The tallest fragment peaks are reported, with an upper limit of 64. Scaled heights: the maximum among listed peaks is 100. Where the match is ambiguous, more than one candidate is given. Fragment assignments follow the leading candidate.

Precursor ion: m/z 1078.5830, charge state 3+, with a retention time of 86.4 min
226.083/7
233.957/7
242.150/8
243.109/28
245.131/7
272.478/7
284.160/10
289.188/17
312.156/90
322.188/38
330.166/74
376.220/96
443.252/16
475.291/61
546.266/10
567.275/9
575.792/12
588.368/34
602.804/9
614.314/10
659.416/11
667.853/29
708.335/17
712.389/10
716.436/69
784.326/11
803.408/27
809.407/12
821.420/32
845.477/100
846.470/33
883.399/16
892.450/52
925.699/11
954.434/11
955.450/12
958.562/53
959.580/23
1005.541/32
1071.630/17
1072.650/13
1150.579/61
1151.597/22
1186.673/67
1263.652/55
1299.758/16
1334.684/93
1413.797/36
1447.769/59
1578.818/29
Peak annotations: 289.188: y3 +AAK; 376.220: y4 +S; 475.291: y5 +V; 588.368: y6 +I; 659.416: y7 +A; 716.436: y8 +G; 845.477: y9 +E; 958.562: y10 +L; 1071.630: y11 +L; 1186.673: y12 +D; 1299.758: y13 +L; 1413.797: y14 +N; 330.166: b3 +DTL; 443.252: b4 +L; 1150.579: b11; 575.792: b11^2; 1263.652: b12 +L; 1334.684: b13 +A; 667.853: b13^2; 1447.769: b14 +L; 1578.818: b15 +M; 312.156: b3-H2O; 242.150: int. GAI; 243.109: int. NQ; 245.131: int. LM; 284.160: int. PVS
Proposed sequence: DTLLPVSHSEALALMNQNLDLLEGAIVSAAK
Probability correct: 99%
Elemental formula: C141H237N37O47S; Bonds covered: 19 of 30; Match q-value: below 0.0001; Source protein: Pantetheinase (Vnn1, Q9Z0K8); Position in protein: 41-71; Organism: Mus musculus

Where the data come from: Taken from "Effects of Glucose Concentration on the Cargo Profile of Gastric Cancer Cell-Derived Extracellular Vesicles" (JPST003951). The sample under study is from Mus musculus. Conditions of this sample: strain: GAN-KP gastric cancer cells; material: extracellular vesicles from conditioned medium. Proteolysis was carried out with trypsin. Instrument for these spectra: Q Exactive.